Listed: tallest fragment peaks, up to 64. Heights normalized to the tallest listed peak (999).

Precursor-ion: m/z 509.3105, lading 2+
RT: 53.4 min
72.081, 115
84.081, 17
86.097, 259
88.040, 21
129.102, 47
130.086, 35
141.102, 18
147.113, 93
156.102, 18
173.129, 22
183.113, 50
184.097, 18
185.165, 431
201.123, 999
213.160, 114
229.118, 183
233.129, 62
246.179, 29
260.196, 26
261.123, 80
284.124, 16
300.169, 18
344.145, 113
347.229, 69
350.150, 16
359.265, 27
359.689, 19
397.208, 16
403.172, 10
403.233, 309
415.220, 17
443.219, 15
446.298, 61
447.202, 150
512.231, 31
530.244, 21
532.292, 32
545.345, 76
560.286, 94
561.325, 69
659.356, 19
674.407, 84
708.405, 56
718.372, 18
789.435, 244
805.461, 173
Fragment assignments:
ion	m/z
imm(V)	72.081
imm(K-NH3)	84.081
imm(L/I)	86.097
y1-H2O	129.102
y1-NH3	130.086
y1	147.113
a2	185.165
b2	213.160
y2	246.179
y3	359.265
y6 2+	403.233
int PYW	447.202
y4	545.345
int LPYW	560.286
b5	659.356
y5	708.405
y6	805.461
Peptide call: VLPYWIVK
Reliability: firm
Elemental formula: C53H80N10O10
Theoretical neutral mass: 1016.6059 Da
Precursor mass error: +0.5 ppm
Source protein: Cysteine proteinase (PSYICH_LOCUS10992, A0A9P0D6J4)
Species: Psylliodes chrysocephalus
Likely interfering peptide: DLDLDVSIK, 2+, precursor 509.28. Ions: b2 229.118, y2 260.196, b3 344.145, y3 347.229, y4 446.298, y5 561.325, y6 674.407, y7 789.435

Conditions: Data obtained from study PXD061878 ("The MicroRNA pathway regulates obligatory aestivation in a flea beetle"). Sample source (organism): Psylliodes chrysocephalus. The sample: material: whole body, adult females (pool of 4). Proteolytic enzyme: trypsin. Note that the data were acquired on Q Exactive with HCD fragmentation.